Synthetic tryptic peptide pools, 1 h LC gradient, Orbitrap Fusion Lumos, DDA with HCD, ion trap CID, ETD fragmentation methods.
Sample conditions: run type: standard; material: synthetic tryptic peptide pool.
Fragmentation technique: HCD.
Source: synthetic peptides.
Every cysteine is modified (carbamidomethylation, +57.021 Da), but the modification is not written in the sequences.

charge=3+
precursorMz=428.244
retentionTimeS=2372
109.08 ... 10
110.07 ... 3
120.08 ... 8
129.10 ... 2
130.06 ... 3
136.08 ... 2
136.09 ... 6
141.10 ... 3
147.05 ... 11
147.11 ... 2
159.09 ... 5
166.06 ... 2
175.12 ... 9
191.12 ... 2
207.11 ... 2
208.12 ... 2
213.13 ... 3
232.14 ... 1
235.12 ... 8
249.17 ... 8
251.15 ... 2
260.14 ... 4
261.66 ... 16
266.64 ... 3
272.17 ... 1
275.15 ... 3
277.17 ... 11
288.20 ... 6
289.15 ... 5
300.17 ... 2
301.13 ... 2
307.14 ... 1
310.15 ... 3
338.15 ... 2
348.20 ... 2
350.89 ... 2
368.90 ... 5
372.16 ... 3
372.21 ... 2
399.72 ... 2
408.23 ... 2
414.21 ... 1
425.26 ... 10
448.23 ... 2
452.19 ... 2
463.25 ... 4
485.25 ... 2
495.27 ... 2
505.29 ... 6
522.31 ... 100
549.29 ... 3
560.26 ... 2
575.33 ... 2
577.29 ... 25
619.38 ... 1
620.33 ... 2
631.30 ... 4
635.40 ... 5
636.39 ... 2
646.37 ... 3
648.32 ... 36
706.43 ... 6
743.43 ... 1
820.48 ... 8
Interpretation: (+26.02)-HIWNALPHLR
Posterior probability: 85%
Could also be: none of these, 15%
Modified residues: an acetaldehyde adduct on the N-terminus; Calculated mass: 1281.7095 Da; Explained intensity: 78%; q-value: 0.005; Observed mass: 1281.710 Da; Order not shown by the fragments: H1-I2
Marked peaks: y1 = 175.12 | y2 = 288.20 | y3 = 425.26 | y3++ = 213.13 | y4 = 522.31 | y4++ = 261.66 | y5 = 635.40 | y6 = 706.43 | y7 = 820.48 | b2 = 277.17 | b3 = 463.25 | b4 = 577.29 | b4++ = 289.15 | b5 = 648.32 | y3-NH3 = 408.23 | y4-NH3 = 505.29 | y8-NH3++ = 495.27 | b4-NH3 = 560.26 | b5-NH3 = 631.30 | a1 = 136.09 | a2 = 249.17 | a4 = 549.29 | a5 = 620.33 | PH internal = 235.12 | HL internal = 251.15 | IW-CO internal = 272.17 | IW internal = 300.17 | WN internal = 301.13 | LPH internal = 348.20 | WNA internal = 372.16 | IWN internal = 414.21 | IWNA internal = 485.25 | H immonium = 110.07 | W immonium = 159.09 | y5 iso1 = 636.39